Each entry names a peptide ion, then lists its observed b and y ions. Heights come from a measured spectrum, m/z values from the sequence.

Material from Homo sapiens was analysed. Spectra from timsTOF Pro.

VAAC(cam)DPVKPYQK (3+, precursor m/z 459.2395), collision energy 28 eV
* 275.171: 66 y2
* 535.287: 62 y4
* 567.784: 100 y9++
* 663.382: 50 y5
* 859.504: 50 y7
* 974.531: 49 y8

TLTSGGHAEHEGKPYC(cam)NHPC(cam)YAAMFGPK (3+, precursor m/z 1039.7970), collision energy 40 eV
* 579.296: 38 y5
* 650.333: 100 y6
* 721.370: 77 y7
* 725.358: 75 b8
* 854.400: 41 b9
* 988.937: 84 b18++
* 1044.464: 17 y9
* 1141.517: 45 y10
* 1199.010: 35 b21++
* 1234.529: 68 b22++
* 1278.576: 51 y11

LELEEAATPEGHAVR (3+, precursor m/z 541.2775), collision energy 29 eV
* 243.134: 48 b2
* 356.218: 100 b3
* 383.204: 5 y7++
* 433.728: 65 y8++
* 482.283: 43 y4
* 539.305: 94 y5
* 633.807: 57 y12++
* 668.347: 50 y6
* 685.340: 44 b6
* 724.357: 30 b14++
* 756.377: 67 b7
* 765.400: 97 y7
* 857.425: 35 b8
* 866.448: 32 y8
* 937.485: 16 y9
* 1008.522: 22 y10
* 1137.565: 23 y11

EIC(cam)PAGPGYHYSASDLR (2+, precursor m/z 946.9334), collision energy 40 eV
* 288.203: 11 y2
* 561.299: 88 y5
* 628.276: 54 b6
* 811.394: 77 y7
* 948.453: 67 y8
* 1111.517: 100 y9
* 1245.536: 68 b11
* 1265.591: 22 y11

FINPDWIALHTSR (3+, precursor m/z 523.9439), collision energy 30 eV
* 342.693: 49 y6++
* 363.199: 22 y3
* 375.203: 36 b3
* 492.275: 95 y8++
* 500.258: 56 y4
* 587.282: 24 b5
* 598.315: 75 y10++
* 613.342: 39 y5
* 684.379: 100 y6
* 797.463: 52 y7
* 983.542: 37 y8
* 1098.569: 15 y9

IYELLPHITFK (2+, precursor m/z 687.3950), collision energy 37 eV
* 277.155: 28 b2
* 294.181: 37 y2
* 406.197: 27 b3
* 519.281: 26 b4
* 645.372: 30 y5
* 742.425: 100 y6
* 855.509: 21 y7
* 968.593: 22 y8
* 1097.635: 18 y9

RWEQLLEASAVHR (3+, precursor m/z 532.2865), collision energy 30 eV
* 312.178: 36 y2
* 411.246: 36 y3
* 413.732: 64 b6++
* 472.230: 27 b3
* 482.283: 36 y4
* 569.315: 56 y5
* 600.289: 83 b4
* 640.353: 100 y6
* 713.373: 88 b5
* 769.395: 25 y7
* 826.457: 48 b6
* 882.479: 24 y8
* 955.500: 39 b7
* 995.563: 29 y9
* 1026.537: 38 b8
* 1184.606: 23 b10

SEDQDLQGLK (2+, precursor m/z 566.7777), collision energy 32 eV
* 260.197: 64 y2
* 317.218: 39 y3
* 332.109: 57 b3
* 445.277: 54 y4
* 460.167: 85 b4
* 558.361: 39 y5
* 575.194: 36 b5
* 673.388: 82 y6
* 801.446: 67 y7
* 916.473: 100 y8

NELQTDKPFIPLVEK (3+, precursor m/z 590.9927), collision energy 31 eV
* 276.155: 58 y2
* 357.177: 42 b3
* 375.224: 50 y3
* 485.235: 46 b4
* 585.361: 100 y5
* 698.445: 42 y6
* 698.877: 58 b12++
* 707.901: 22 y12++
* 764.443: 38 y13++
* 829.405: 27 b7
* 926.458: 27 b8
* 942.566: 27 y8
* 1073.526: 33 b9